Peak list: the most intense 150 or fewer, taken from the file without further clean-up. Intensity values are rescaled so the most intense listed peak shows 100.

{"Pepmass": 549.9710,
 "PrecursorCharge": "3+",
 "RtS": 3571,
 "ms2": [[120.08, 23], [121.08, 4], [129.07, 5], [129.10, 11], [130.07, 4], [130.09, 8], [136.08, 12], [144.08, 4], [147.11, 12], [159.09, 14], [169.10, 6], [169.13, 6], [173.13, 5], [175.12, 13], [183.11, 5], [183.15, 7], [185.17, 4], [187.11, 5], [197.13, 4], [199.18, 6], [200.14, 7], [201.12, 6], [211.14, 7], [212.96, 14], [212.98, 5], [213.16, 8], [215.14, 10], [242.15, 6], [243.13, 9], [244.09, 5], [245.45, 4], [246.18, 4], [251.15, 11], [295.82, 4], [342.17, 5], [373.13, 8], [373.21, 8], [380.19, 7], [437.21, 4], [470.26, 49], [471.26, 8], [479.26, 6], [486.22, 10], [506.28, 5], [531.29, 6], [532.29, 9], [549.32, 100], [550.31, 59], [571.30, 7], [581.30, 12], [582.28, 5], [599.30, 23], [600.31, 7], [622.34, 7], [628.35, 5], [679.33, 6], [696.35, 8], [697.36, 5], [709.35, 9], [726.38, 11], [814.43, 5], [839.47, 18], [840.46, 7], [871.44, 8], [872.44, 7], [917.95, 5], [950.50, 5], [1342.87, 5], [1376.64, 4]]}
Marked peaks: y1+ = 147.11 | y3+ = 373.21 | y3++ = 187.11 | y4+ = 470.26 | y6+ = 726.38 | y7+ = 839.47 | b2+ = 243.13 | b4+ = 486.22 | b5+ = 599.30 | b6+ = 696.35 | y1-H2O+ = 129.10 | y1-NH3+ = 130.09 | y6-NH3+ = 709.35 | b5-H2O+ = 581.30 | b5-NH3+ = 582.28 | b6-NH3+ = 679.33 | a2+ = 215.14 | internal EEN = 373.13 | y4+ M+1 = 471.26 | b5+ M+1 = 600.31
Leading candidate: LEENLPILQQPPEK
Estimated confidence: near certain
PTMs: none; Formula: C74H122N18O24; Calculated mass: 1646.8879 Da; Precursor mass error: +2.0 ppm; Intensity explained: 34%; Bond coverage: 9 of 13; Protein match: Perilipin (PLIN3, Q3SX32); Location: 103-116; Precursor neutral mass: 1646.891 Da; Order taken from the database: L1-E2, E3-N4, P12-E13

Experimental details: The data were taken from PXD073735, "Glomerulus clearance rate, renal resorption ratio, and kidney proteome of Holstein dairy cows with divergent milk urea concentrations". Taxonomy: Bos taurus. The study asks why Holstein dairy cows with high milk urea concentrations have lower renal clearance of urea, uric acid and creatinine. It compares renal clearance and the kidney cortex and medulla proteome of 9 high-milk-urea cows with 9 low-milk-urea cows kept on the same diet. Sample details: strain: German Holstein; material: kidney cortex and medulla; medium: total mixed ration, 15% crude protein. Peptides were generated by digestion with trypsin. Data were collected on Q Exactive HF.